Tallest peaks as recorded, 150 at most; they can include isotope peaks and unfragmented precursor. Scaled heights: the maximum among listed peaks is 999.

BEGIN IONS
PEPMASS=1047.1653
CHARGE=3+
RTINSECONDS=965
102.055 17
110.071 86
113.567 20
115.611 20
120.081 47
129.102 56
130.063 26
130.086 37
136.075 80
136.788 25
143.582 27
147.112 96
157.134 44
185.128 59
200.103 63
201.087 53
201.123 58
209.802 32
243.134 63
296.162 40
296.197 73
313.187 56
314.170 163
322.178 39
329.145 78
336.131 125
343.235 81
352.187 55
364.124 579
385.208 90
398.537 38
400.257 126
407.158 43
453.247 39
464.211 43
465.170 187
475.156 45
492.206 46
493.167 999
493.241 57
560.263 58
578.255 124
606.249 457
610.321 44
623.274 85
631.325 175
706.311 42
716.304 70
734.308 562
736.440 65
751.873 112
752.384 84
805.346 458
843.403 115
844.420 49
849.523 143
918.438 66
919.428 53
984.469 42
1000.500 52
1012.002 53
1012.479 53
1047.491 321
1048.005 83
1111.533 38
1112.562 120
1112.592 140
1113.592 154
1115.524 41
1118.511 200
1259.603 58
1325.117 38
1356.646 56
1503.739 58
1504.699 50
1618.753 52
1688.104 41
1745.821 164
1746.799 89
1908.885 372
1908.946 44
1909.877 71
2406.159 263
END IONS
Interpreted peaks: 147.112 is y(1), 343.235 is y(3), 400.257 is y(4), 631.325 is y(6), 843.403 is y(8), 1112.592 is y(10), 751.873 is y(13)^2, 1745.821 is y(16), 1908.885 is y(17), 1111.533 is y(20)^2, 2406.159 is y(22), 364.124 is b(3), 493.167 is b(4), 606.249 is b(5), 734.308 is b(6), 805.346 is b(7), 918.438 is b(8), 1118.511 is b(10), 129.102 is y(1)-H2O, 130.086 is y(1)-NH3, 475.156 is b(4)-H2O, 716.304 is b(6)-H2O, 1504.699 is b(14)-H2O, 336.131 is a(3), 465.170 is a(4), 578.255 is a(5), 706.311 is a(6), 157.134 is int AL-CO, 185.128 is int AL, 200.103 is int QA, 201.087 is int EA, 243.134 is int EL, 296.162 is int ALE-H2O, 313.187 is int LQA, 314.170 is int ALE, 385.208 is int ALEA, 407.158 is int YGAD, 102.055 is imm. E, 110.071 is imm. H, 120.081 is imm. F, 136.075 is imm. Y, 1113.592 is y(10)+i, 1909.877 is y(17)+i
Possible sequences:
#1 [Gln->pyro-Glu]-QDHELQALEAIYGADFQDLRPDAC[Carbamidomethyl]GPVK (confident, 99%)
Chemical formula: C137H207N37O46S | Share of listed intensity explained: 74% | Bonds covered: 16 of 27 | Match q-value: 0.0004 | Measured neutral mass: 3138.474 Da | Order taken from the database: Q1-H3, E9-A10, G13-D15, F16-D18, L19-R20, P21-D22, A23-C24, P26-V27

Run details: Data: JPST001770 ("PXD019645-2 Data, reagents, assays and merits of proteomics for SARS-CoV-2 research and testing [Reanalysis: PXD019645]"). Digestion of the proteins employed trypsin. The mass spectrometer was Orbitrap Fusion Lumos.